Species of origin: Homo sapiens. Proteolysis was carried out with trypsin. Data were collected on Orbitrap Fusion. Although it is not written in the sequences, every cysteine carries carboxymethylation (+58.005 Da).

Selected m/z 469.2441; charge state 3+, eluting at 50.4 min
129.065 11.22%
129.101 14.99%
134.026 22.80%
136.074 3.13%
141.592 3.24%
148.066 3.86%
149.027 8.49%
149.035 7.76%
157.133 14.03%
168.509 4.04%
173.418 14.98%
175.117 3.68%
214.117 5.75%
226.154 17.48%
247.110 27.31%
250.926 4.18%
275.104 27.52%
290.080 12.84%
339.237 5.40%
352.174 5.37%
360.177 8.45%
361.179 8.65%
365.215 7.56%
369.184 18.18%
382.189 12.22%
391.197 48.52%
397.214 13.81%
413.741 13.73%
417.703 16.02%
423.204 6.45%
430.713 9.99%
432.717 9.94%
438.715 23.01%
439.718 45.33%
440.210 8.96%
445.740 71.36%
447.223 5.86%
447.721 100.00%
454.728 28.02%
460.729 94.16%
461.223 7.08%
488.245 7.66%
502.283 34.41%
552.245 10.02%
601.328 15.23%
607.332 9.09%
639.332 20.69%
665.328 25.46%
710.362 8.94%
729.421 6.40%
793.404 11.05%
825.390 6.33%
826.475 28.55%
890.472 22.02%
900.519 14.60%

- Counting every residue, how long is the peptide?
  A total of 12 residues.

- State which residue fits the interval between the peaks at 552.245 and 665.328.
  A difference of 113.083 is observed; it matches leucine or isoleucine (L/I), residue mass 113.084.

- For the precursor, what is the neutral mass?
  The m/z less the proton mass (1.00728), all multiplied by 3, is 1404.710 Da.

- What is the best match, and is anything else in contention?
  1) GACLLPKIETM(ox)R, probability 0.99

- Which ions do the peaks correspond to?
  - y1 +R, 175.117
- y3 +TM(ox), 423.204
- y4 +E, 552.245
- y5 +I, 665.328
- y6^2 +K, 397.214
- y7 +P, 890.472
- y7^2, 445.740
- y8^2 +L, 502.283
- y10^2 +CL, 639.332
- b2 +GA, 129.065
- b3 +C, 290.080
- y4-64, 488.245
- y5-64, 601.328
- y6-64, 729.421
- y6-64^2, 365.215
- y7-64, 826.475
- y7-64^2, 413.741
- y10-64^2, 607.332
- internal-LPK, 339.237

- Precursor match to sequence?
  The mass error is 0.0 ppm, as the calculated m/z is 469.2441.

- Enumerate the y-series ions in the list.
  y1, y3, y4, y5, y6, y7, y8 and y10.